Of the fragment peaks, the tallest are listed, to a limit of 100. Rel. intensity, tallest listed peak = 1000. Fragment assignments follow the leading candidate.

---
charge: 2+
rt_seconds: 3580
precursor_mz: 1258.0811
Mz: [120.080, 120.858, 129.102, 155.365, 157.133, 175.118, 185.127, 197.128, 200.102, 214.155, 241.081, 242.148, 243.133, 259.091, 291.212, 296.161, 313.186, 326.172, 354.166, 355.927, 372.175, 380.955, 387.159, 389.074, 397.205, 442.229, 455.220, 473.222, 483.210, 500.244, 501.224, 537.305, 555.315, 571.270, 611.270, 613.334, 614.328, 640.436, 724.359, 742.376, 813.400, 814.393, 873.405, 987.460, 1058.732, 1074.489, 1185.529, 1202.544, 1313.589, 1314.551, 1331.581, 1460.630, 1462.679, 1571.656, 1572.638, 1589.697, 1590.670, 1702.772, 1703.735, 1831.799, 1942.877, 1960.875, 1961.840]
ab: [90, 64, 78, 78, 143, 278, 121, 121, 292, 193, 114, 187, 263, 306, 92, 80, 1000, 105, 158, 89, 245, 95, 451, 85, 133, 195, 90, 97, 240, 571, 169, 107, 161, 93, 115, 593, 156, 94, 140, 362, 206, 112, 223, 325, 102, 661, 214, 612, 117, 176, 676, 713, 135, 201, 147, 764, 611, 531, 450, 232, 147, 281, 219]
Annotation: y1 175.118 | y3 387.159 | y4 500.244 | y5 613.334 | y6 742.376 | y7 873.405 | y8 987.460 | y9 1074.489 | y10 1202.544 | y11 1331.581 | y12 1460.630 | y13 1589.697 | y14 1702.772 | y15 1831.799 | y16 1960.875 | b2 185.127 | b3 313.186 | b5 555.315 | b7 813.400 | b11 1313.589 | y4-NH3 483.210 | y6-H2O 724.359 | y10-NH3 1185.529 | y11-NH3 1314.551 | y13-H2O 1571.656 | y13-NH3 1572.638 | b3-NH3 296.161 | b5-H2O 537.305 | a2 157.133 | int(AQ) 200.102 | int(QL-CO) 214.155 | int(EE-H2O) 241.081 | int(QL) 242.148 | int(LE) 243.133 | int(EE) 259.091 | int(LEE-H2O) 354.166 | int(LEE) 372.175 | int(AQLE) 442.229
Peptide: IAQLEEELEEEQSNMELLN[-17.0265]DR - likely, 70%

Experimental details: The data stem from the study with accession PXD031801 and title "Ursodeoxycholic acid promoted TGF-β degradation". The sample is from Mus musculus. Digestion: trypsin. Instrument: Orbitrap Fusion Lumos (fragmentation by HCD).